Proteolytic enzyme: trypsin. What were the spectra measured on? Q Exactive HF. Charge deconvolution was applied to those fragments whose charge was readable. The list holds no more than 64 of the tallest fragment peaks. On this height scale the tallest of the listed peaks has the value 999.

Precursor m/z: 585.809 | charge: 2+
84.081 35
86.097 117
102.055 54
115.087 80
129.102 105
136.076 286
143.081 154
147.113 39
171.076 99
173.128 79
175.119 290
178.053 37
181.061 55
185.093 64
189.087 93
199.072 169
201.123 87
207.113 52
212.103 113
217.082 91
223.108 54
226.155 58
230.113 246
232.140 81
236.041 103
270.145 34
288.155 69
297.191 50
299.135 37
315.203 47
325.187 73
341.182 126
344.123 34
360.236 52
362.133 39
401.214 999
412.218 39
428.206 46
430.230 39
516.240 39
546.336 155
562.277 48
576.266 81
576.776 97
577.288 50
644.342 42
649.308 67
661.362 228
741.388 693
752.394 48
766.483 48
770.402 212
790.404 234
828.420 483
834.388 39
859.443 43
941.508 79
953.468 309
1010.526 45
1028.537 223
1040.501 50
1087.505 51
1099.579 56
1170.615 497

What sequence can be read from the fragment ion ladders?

The precursor is at m/z 585.809, its charge is 2+, and its neutral mass is 1169.603 Da.

In the y series, reading runs from the C-terminus and begins at water plus a proton (19.018):
y1 175.119: +156.101 = R
y3 401.214: +226.095 = a gap that fits E + P (order open)
y4 516.240: +115.026 = D
y5 644.342: +128.102 = K
y6 741.388: +97.046 = P
y7 828.420: +87.032 = S
y8 941.508: +113.088 = L/I
y9 1028.537: +87.029 = S
y10 1099.579: +71.042 = A
Last y ion to whole peptide (MH+): 71.03 = A

For the b series, read from the N-terminus and start from a proton (1.007):
b2 143.081: +142.074 = a mass that would fit A + A
b3 230.113: +87.032 = S
b5 430.230: +200.117 = a gap that fits L/I + S, or T + V (order open)
b 770.402: +340.172 = a gap, not read here
MH+ less water exceeds the last b ion by 382.20, corresponding to a gap, not read here

From these steps alone: AASLSPKD[gap 226.095]R. Leu and Ile weigh the same, so both are written L.

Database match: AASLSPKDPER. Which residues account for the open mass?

The gap of 226.095 is PE, calculated 226.095.
The whole peptide comes to 1169.604 Da, against 1169.603 measured.

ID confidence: near certain, 99%
Annotation: K-NH3 immonium 84.081, L/I immonium 86.097, E immonium 102.055, a2+ 115.087, b2+ 143.081, int(SL-CO) 173.128, y1+ 175.119, int(SP) 185.093, int(SL) 201.123, b3-H2O+ 212.103, int(PK) 226.155, b3+ 230.113, int(SLS-H2O) 270.145, int(SLS) 288.155, b4-H2O+ 325.187, int(PKD) 341.182, y3+ 401.214, b5-H2O+ 412.218, b5+ 430.230, y4+ 516.240, y5+ 644.342, y6+ 741.388, b8-H2O+ 752.394, b8+ 770.402, y7+ 828.420, y8+ 941.508, y9-H2O+ 1010.526, y9+ 1028.537, y10+ 1099.579, prec+ 1170.615